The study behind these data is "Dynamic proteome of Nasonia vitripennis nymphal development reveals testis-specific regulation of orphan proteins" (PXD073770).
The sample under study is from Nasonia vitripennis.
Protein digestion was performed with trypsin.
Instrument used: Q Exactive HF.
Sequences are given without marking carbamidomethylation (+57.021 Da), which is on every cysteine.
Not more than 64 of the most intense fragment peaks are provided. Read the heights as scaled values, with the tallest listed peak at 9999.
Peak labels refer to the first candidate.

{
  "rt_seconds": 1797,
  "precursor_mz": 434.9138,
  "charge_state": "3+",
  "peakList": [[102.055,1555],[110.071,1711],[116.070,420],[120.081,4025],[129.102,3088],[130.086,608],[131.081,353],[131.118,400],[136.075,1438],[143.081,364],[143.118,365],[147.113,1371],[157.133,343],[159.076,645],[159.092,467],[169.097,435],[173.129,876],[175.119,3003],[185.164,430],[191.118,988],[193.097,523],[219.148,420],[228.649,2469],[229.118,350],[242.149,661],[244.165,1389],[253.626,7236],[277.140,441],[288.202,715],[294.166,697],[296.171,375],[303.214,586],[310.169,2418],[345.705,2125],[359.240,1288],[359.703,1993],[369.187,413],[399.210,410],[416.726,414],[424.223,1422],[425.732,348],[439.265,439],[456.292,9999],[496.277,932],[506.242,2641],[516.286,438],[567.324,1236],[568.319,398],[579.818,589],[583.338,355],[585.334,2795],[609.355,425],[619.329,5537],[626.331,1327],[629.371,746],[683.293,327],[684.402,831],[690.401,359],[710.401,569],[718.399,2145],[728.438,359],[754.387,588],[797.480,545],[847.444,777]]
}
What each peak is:
y1	175.119
y2	288.202
y3	359.240
y4	456.292
y4++	228.649
y5	585.334
y6	684.402
y7	797.480
y10++	583.338
b2	294.166
b4	506.242
b4++	253.626
b5	619.329
b5++	310.169
b6	718.399
b6++	359.703
b7	847.444
b7++	424.223
y4-NH3	439.265
y5-H2O	567.324
y9-H2O++	496.277
b2-NH3	277.140
a6	690.401
int(PA)	169.097
int(DL)	229.118
int(RPD)	369.187
imm(E)	102.055
imm(H)	110.071
Sequence: HRPDLVEPALR
Assignment confidence: 0.99
Runners-up: nothing close
Modified residues: none | Chemical formula: C57H95N19O16 | Monoisotopic mass: 1301.7204 Da | Share of listed intensity explained: 65% | Cleavages seen: 9 of 10 | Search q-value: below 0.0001 | Source protein: NADP-dependent oxidoreductase domain-containing protein (A0A7M6W5M5) | Order taken from the database: P3-D4